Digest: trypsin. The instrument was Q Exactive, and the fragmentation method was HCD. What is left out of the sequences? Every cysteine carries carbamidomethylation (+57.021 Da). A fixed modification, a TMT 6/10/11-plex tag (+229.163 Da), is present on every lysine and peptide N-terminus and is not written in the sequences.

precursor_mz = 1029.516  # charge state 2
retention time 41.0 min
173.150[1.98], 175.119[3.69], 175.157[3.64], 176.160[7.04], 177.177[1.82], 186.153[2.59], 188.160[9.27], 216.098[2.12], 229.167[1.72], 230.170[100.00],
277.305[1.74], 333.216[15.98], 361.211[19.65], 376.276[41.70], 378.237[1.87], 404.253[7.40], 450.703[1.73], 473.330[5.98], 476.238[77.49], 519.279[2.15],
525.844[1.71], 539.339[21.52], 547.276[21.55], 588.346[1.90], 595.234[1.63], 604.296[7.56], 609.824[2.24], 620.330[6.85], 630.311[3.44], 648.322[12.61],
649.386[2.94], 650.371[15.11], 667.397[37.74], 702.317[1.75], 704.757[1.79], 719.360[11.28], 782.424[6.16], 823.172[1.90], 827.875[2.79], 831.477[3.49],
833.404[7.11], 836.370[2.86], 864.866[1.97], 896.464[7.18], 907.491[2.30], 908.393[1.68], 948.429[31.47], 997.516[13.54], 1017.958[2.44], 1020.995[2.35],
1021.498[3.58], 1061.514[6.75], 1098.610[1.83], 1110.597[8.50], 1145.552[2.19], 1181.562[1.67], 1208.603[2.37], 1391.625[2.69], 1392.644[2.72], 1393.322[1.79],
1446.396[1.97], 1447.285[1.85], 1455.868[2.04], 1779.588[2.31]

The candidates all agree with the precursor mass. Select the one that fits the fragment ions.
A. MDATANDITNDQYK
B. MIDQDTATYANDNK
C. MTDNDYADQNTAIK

Answer: A (MDATANDITNDQYK).

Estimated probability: 0.99
Peak labels:
m/z 216.10: TN internal
m/z 230.17: tag ion
m/z 333.22: a1
m/z 361.21: b1
m/z 376.28: y1
m/z 476.24: b2
m/z 519.28: a3
m/z 539.34: y2
m/z 547.28: b3
m/z 620.33: a4
m/z 630.31: b4-H2O
m/z 648.32: b4
m/z 649.39: y3-H2O
m/z 650.37: y3-NH3
m/z 667.40: y3
m/z 719.36: b5
m/z 782.42: y4
m/z 833.40: b6
m/z 896.46: y5
m/z 948.43: b7
m/z 997.52: y6
m/z 1021.00: parent-NH3++
m/z 1021.50: parent-NH3++ 13C
m/z 1061.51: b8
m/z 1110.60: y7
m/z 1208.60: y8-NH3
m/z 1391.63: b11